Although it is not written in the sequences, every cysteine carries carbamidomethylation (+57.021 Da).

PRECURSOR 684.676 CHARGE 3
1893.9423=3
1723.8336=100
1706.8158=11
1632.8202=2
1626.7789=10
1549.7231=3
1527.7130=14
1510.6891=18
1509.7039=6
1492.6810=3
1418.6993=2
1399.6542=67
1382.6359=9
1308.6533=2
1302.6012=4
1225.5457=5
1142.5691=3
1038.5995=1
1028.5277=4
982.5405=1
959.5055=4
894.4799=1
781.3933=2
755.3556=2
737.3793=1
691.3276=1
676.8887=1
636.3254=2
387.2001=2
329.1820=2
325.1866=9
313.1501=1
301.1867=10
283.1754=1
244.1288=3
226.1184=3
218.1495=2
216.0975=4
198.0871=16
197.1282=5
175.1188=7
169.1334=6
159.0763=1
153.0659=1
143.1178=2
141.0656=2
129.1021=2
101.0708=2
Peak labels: 101.0708 [imm(Q)], 141.0656 [b2-H2O], 159.0763 [b2], 169.1334 [internal PV-CO], 175.1188 [y1], 197.1282 [internal PV], 198.0871 [b3-H2O], 216.0975 [b3], 226.1184 [internal QP], 301.1867 [a4], 325.1866 [internal PVQ], 329.1820 [b4], 387.2001 [y3], 691.3276 [y12-H2O++], 755.3556 [y13-H2O++], 781.3933 [y7-NH3], 894.4799 [y8-NH3], 982.5405 [y9], 1142.5691 [y10], 1302.6012 [y11], 1382.6359 [y12-NH3], 1399.6542 [y12], 1492.6810 [b15-NH3], 1509.7039 [b15], 1510.6891 [y13-NH3], 1527.7130 [y13], 1626.7789 [y14], 1706.8158 [y15-NH3], 1723.8336 [y15], 1893.9423 [y17]
Proposed peptides:
  ASGLPVQPCCALASPRPDR | confident
PTMs: only the fixed ones | Chemical formula: C85H142N28O27S2 | Calculated mass: 2051.0041 Da | Share of listed intensity explained: 89% | Bonds covered: 12 of 18 | Precursor neutral mass: 2051.006 Da | Residues whose order the peaks leave open: A1-S2, A11-P15, P17-D18

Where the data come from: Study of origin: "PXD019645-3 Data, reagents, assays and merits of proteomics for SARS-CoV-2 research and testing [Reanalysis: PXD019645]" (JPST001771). Conditions of this sample: material: cells. Digestion of the proteins employed trypsin. Instrument: Orbitrap Fusion Lumos.